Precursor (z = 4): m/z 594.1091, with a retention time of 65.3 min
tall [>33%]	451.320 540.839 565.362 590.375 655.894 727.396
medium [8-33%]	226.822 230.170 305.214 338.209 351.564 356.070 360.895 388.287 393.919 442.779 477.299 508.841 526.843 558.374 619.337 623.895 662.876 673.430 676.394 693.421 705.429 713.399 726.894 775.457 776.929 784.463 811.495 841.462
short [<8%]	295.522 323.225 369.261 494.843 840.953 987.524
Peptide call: (tmtpro)-K(tmtpro)M(ox)PVVMVTGLQNK(tmtpro), probability 99%
Modifications: a TMTpro tag on the N-terminus, a TMTpro tag on K1, oxidation on M2 and a TMTpro tag on K13 | Chemical formula: C87[13C]21H188N20[15N]6O27S2 | Monoisotopic mass: 2372.4105 Da | Error: -1.4 ppm | Matched intensity: 53% | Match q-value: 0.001 | Organism: Bdellovibrio bacteriovorus | Stretches of unproven order: P3-V4, T8-G9
Peak annotations:
| m/z | ion |
|---|---|
| 590.375 | b5++ |
| 655.894 | b6++ |
| 565.362 | y2 |
| 540.839 | b4++ |
| 451.320 | y1 |
| 442.779 | b2++ |
| 705.429 | b7++ |
| 693.421 | y3 |
| 676.394 | y3-NH3 |
| 784.463 | b9++ |
| 305.214 | cleaved tag |
| 775.457 | b9-H2O++ |
| 369.261 | b1++ |

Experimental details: Organism(s): Bdellovibrio bacteriovorus HD100. Conditions of this sample: strain: HD100 and K-12 MG1655; material: cell pellet; genotype: wild type; medium: Ca/HEPES buffer. Digested with trypsin. Instrument used: Orbitrap Fusion Lumos.